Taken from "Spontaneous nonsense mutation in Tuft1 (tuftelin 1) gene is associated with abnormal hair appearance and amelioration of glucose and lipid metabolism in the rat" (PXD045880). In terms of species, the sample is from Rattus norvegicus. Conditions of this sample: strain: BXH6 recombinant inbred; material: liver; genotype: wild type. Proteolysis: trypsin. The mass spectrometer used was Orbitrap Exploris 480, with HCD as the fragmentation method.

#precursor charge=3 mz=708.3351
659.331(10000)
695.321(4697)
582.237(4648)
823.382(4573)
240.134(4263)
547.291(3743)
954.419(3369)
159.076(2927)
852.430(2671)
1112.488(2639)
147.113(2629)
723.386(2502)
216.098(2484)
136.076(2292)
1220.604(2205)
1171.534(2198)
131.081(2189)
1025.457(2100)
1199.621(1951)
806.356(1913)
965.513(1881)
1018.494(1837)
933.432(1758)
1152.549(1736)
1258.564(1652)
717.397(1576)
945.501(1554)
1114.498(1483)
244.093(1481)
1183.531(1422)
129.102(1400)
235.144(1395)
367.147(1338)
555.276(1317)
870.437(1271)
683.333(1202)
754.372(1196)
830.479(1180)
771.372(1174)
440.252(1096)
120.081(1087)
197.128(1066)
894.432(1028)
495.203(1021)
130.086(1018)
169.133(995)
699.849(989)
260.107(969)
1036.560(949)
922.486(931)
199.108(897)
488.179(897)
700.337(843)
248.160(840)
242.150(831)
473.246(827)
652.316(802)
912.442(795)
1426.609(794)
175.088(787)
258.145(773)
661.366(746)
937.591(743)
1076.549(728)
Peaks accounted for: 147.11 y1 | 367.15 y3 | 495.20 y4 | 582.24 y5 | 695.32 y6 | 823.38 y7 | 954.42 y8 | 1025.46 y9 | 1112.49 y10 | 1183.53 y11 | 1426.61 y13 | 933.43 y17^2+ | 159.08 b2 | 258.15 b3 | 129.10 y1-H2O | 130.09 y1-NH3 | 806.36 y7-NH3 | 240.13 b3-H2O | 1152.55 b12-NH3 | 131.08 a2 | 440.25 int. PTIQ | 555.28 int. PTIQD | 683.33 int. PTIQDQ
Leading candidate: ASVPTIQDQASAMQLSQC(mmts)AK (prob. 0.99)
Mods: methylthio (MMTS) blocking on C18
Theoretical neutral mass: 2121.9857 Da
Cleavages seen: 13 of 19
Order not shown by the fragments: A1-S2, P4-Q7, D8-Q9, C18-A19